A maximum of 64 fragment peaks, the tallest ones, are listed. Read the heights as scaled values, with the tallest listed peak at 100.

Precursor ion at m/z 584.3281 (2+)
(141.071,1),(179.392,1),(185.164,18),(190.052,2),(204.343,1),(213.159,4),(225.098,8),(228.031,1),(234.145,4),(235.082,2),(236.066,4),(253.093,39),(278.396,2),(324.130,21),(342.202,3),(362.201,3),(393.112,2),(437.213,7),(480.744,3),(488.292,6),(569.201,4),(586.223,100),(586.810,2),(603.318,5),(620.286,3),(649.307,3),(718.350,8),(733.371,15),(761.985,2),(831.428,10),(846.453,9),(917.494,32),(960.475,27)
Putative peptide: IHADPRRFR - 65%
Measured neutral mass: 1166.642 Da
Fragment assignments:
917.494 → y7
846.453 → b7
437.213 → b4

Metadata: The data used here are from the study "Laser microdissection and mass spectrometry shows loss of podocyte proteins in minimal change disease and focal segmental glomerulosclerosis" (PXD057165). The sample derives from Homo sapiens. Recorded for this sample: material: kidney glomeruli (laser-microdissected, FFPE biopsy); clinical group: primary focal segmental glomerulosclerosis. Protein digestion was performed with trypsin. The instrument in this experiment was Q Exactive.